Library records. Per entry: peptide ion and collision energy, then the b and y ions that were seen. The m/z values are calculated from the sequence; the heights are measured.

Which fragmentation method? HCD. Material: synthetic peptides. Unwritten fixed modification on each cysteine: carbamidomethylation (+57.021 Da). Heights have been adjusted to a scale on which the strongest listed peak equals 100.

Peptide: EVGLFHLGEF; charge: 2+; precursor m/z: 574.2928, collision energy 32
166.086 100 y_1
229.118 19 b_2
286.140 15 b_3
399.224 7 b_4
465.234 9 y_4
602.293 39 y_5
749.362 61 y_6
853.457 7 b_8
862.446 8 y_7
919.467 90 y_8
982.499 6 b_9

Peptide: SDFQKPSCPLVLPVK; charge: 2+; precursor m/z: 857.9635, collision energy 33
147.113 21 y_1
203.066 13 b_2
246.181 8 y_2
343.234 67 y_3
350.135 26 b_3
456.318 28 y_4
475.705 2 b_8++
478.193 12 b_4
524.232 4 b_9++
555.386 3 y_5
580.774 4 b_10++
606.288 4 b_5
619.370 13 y_11++
703.341 4 b_6
756.934 4 y_13++
765.523 13 y_7
925.554 3 y_8
950.404 6 b_8
1012.586 4 y_9
1109.639 100 y_10
1160.541 9 b_10
1237.734 17 y_11
1259.609 10 b_11
1372.693 9 b_12

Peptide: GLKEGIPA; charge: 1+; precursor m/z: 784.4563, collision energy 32
171.113 5 b_2
299.208 21 b_3
300.192 43 y_3
357.213 32 y_4
428.250 100 b_4
485.272 74 b_5
486.256 24 y_5
614.351 66 y_6

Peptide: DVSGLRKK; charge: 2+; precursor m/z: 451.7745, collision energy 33
147.113 5 y_1
215.103 15 b_2
275.208 2 y_2
301.211 2 y_5++
302.135 1 b_3
344.727 20 y_6++
394.261 7 y_7++
544.393 4 y_4
601.414 21 y_5
688.446 100 y_6
756.436 3 b_7